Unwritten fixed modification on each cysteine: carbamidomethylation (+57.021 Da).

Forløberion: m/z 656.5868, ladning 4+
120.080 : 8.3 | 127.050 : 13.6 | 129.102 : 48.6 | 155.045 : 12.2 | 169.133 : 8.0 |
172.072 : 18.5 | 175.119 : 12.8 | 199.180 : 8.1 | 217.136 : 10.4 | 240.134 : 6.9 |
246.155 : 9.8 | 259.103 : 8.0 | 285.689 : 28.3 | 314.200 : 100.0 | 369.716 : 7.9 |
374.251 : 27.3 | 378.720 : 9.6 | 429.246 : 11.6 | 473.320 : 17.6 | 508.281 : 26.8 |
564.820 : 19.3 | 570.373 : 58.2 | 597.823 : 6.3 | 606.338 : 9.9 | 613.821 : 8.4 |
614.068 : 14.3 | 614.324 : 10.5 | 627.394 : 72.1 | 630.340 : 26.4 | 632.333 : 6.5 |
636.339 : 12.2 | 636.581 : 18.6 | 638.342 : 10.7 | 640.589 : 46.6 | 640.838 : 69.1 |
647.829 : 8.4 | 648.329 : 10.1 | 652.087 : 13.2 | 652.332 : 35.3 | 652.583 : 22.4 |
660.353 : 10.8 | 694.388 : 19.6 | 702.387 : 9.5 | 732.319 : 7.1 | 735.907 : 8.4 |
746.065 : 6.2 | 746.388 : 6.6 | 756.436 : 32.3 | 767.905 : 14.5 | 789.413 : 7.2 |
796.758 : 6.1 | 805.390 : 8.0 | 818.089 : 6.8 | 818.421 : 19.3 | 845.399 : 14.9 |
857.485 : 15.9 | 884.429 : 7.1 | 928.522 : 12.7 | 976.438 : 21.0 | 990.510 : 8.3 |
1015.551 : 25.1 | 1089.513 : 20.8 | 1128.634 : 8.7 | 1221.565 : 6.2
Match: GNSEEKSLMIM(+15.99)KMISATEGPVKAR (confidence 65%); or GNSEEKSLMIMKM(+15.99)ISATEGPVKAR (confidence 30%)
Taxon: Homo sapiens
Ion assignments (first sequence): 175.119 y1+; 246.155 y2+; 374.251 y3+; 473.320 y4+; 570.373 y5+; 285.689 y5++; 627.394 y6+; 314.200 y6++; 756.436 y7+; 378.720 y7++; 857.485 y8+; 429.246 y8++; 928.522 y9+; 1015.551 y10+; 508.281 y10++; 1128.634 y11+; 564.820 y11++; 630.340 y12++; 694.388 y13++; 767.905 y14++; 660.353 y18+++; 746.065 y20+++; 818.089 y22+++; 613.821 y22++++; 172.072 b2+; 259.103 b3+; 732.319 b7+; 845.399 b8+; 976.438 b9+; 1089.513 b10+; 369.716 y7-H2O++; 735.907 y14-CH4SO++; 155.045 b2-NH3+; 640.589 p-CH4SO++++; 652.087 p-H2O++++; 652.332 p-NH3++++; 614.068 y22++++ M+1; 614.324 y22++++ M+2; 640.838 p-CH4SO++++ M+1; 652.583 p-NH3++++ M+1; 818.421 y22+++ M+1

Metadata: Sample species: Homo sapiens. For digestion, trypsin was used. The peptide ions were fragmented by HCD.